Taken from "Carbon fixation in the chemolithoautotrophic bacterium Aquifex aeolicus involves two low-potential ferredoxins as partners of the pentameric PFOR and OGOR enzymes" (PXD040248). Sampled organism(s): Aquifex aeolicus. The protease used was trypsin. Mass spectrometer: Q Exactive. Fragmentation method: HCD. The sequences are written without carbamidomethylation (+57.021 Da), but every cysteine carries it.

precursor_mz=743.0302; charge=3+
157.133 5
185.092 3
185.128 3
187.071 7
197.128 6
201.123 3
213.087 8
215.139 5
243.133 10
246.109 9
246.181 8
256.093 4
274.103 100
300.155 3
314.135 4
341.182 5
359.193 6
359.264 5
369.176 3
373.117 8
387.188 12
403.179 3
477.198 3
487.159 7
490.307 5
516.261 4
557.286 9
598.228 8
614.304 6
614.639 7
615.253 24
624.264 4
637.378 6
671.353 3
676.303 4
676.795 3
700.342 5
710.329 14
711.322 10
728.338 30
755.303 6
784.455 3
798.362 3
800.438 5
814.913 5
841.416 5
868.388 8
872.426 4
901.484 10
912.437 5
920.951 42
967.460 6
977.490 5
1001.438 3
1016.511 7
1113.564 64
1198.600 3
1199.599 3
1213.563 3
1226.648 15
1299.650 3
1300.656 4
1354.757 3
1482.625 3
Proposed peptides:
1. SGELPDCNKLPDTYFMLVK | confident, 99%
Modifications: only the fixed ones | Precursor mass error: -0.6 ppm | Intensity explained: 78% | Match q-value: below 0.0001 | Species: Aquifex aeolicus
Assigned peaks:
157.133 5 ?
185.092 3 int. PD-28
185.128 3 ?
187.071 7 int. GE
197.128 6 ?
201.123 3 ?
213.087 8 int. PD
215.139 5 int. EL-28
243.133 10 int. EL
246.109 9 a3
246.181 8 y2
256.093 4 b3-18
274.103 100 b3
300.155 3 int. GEL
314.135 4 int. PDT
341.182 5 ?
359.193 6 a4
359.264 5 y3
369.176 3 b4-18
373.117 8 int. PDC
387.188 12 b4
403.179 3 ?
477.198 3 int. PDTY
487.159 7 int. PDCN
490.307 5 y4
516.261 4 int. CNKL
557.286 9 y9^2+
598.228 8 ?
614.304 6 ?
614.639 7 ?
615.253 24 int. PDCNK
624.264 4 int. PDTYF
637.378 6 y5
671.353 3 ?
676.303 4 ?
676.795 3 ?
700.342 5 ?
710.329 14 ?
711.322 10 ?
728.338 30 int. PDCNKL
755.303 6 int. PDTYFM
784.455 3 ?
798.362 3 ?
800.438 5 y6
814.913 5 y13^2+
841.416 5 ?
868.388 8 ?
872.426 4 y14^2+
901.484 10 y7
912.437 5 y15-17^2+
920.951 42 y15^2+
967.460 6 ?
977.490 5 y16^2+
1001.438 3 b9
1016.511 7 y8
1113.564 64 y9
1198.600 3 ?
1199.599 3 ?
1213.563 3 ?
1226.648 15 y10
1299.650 3 ?
1300.656 4 ?
1354.757 3 ?
1482.625 3 ?